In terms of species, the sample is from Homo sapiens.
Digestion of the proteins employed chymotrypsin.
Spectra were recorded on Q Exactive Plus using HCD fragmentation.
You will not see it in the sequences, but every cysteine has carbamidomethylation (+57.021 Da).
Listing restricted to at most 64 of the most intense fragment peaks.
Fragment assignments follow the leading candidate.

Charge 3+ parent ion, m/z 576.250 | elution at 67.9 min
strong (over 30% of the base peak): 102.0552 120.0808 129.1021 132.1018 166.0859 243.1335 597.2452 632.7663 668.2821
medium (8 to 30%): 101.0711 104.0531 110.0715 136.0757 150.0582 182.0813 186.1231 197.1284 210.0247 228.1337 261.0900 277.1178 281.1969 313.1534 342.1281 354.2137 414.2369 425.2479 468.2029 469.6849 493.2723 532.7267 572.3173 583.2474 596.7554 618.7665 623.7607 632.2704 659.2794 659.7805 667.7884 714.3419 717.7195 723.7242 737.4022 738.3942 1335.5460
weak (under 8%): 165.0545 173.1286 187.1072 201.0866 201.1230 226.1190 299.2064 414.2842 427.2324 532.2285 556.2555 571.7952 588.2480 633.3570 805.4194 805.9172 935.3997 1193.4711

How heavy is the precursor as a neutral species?
Result 1725.728 Da; calc: (m/z − 1.00728) × 3.

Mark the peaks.
y1 at 132.1018; b4 at 556.2555; b7 at 935.3997; b7++ at 468.2029; b8++ at 532.7267; b9 at 1193.4711; b9++ at 597.2452; b10++ at 632.7663; b11 at 1335.5460; b11++ at 668.2821; y2-H2O at 243.1335; b9-H2O++ at 588.2480; b10-H2O++ at 623.7607; b11-H2O++ at 659.2794; b11-NH3++ at 659.7805; EA internal at 201.0866; ME internal at 261.0900; E immonium at 102.0552; M immonium at 104.0531; H immonium at 110.0715; F immonium at 120.0808; Y immonium at 136.0757

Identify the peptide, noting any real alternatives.
FRDHSYQ[Deamidated]EEAAMEL, 95%

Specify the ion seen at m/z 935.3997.
m/z 935.3997 is identified as b7, representing the first 7 residues (FRDHSYQ), charge 1+.

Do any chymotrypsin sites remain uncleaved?
No cut occurred after F1 and Y6, so the count is 2.

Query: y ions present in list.
y1.

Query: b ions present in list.
b4, b7, b8, b9, b10 and b11.